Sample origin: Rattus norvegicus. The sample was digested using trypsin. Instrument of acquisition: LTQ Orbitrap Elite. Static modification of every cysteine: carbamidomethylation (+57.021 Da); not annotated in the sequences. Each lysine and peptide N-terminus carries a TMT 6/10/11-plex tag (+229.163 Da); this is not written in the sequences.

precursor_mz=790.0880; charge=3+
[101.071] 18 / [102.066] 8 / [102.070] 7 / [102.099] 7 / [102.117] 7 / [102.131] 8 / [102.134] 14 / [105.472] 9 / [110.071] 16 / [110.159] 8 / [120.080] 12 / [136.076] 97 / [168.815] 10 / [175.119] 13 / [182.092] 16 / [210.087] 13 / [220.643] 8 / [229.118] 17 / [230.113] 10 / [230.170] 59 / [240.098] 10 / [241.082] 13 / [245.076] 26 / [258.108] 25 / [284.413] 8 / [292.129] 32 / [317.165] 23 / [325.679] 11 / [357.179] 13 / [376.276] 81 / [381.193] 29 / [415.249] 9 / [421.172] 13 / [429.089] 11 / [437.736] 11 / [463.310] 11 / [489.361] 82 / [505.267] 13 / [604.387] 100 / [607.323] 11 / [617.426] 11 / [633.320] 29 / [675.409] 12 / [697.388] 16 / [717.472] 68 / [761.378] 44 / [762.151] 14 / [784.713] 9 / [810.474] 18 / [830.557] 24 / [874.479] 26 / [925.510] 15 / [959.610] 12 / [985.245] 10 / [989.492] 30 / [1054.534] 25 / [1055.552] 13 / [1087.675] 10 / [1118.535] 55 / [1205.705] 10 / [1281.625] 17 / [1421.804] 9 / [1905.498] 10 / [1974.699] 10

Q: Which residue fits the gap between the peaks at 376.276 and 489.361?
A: For a gap of 113.085, the match is leucine or isoleucine (L/I), with residue mass 113.084.

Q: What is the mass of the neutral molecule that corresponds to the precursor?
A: Using (m/z − 1.00728) × 3, the mass is 2367.242 Da.

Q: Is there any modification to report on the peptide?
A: Yes. On the peptide: oxidation on M1.

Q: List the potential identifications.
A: M(ox)QQQLDEYQELLDIK, probability 99%

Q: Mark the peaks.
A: y1 (376.276), y2 (489.361), y3 (604.387), y4 (717.472), y5 (830.557), y6 (959.610), b2 (505.267), b3 (633.320), b4 (761.378), b6 (989.492), b7 (1118.535), b4-CH4SO (697.388), b5-CH4SO (810.474), b7-CH4SO (1054.534), int LD (229.118), int QE-CO (230.113), int QE-H2O (240.098), int DE (245.076), int QE (258.108), int YQ (292.129), int QLD (357.179), int EYQ (421.172), Q immonium (101.071), Y immonium (136.076), tag ion (230.170)

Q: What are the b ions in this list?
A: b2, b3, b4, b6 and b7.

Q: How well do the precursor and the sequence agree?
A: Since the calculated m/z is 790.0872, the error works out to +1.0 ppm.

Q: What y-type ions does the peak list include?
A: y1, y2, y3, y4, y5 and y6.